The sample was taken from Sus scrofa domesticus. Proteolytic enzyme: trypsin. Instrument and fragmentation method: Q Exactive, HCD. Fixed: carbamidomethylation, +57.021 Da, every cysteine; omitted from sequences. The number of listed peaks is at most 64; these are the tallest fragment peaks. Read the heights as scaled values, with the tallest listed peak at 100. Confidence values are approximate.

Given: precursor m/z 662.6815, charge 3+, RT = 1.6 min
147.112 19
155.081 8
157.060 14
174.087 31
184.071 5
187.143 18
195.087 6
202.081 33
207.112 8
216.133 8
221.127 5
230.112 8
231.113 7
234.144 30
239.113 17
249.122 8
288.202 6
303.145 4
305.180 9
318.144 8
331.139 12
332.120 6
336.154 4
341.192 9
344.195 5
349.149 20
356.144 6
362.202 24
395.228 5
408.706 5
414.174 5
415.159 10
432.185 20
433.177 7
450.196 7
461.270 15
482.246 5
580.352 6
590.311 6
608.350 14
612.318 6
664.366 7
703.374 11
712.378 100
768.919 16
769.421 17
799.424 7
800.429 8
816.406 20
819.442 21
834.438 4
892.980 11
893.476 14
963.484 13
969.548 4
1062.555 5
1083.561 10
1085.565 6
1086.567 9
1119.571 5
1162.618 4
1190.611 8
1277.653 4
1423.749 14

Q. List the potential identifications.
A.
1. NSFTIPSRPGIPEEVGASK (0.99)

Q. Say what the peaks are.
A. 147.11 y1; 155.08 internal-PG; 174.09 a2; 184.07 b2-H2O; 202.08 b2; 216.13 y2-H2O; 221.13 internal-FT-CO; 231.11 internal-FT-H2O; 234.14 y2; 249.12 internal-FT; 305.18 y3; 318.14 internal-SFT-H2O; 331.14 b3-H2O; 332.12 b3-NH3; 336.15 internal-SFT; 341.19 internal-PSR; 344.20 y4-H2O; 349.15 b3; 356.14 internal-PEE; 362.20 y4; 408.71 y8++; 432.19 b4-H2O; 450.20 b4; 461.27 y5; 590.31 y6; 608.35 internal-PSRPGI; 703.37 y14-H2O++; 712.38 y14++; 768.92 y15++; 769.42 y15++ isotope; 816.41 y8; 819.44 y16++; 892.98 y17++; 893.48 y17++ isotope; 1083.56 y11; 1423.75 y14

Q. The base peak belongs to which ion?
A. m/z 712.378: y14++, the last 14 residues (PSRPGIPEEVGASK), charge 2+.

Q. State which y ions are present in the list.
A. y1, y2, y3, y4, y5, y6, y8, y11, y14, y15, y16 and y17.

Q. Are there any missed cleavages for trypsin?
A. Missed sites: 0.

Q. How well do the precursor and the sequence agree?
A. The theoretical m/z is 662.6812, which gives an error of +0.4 ppm.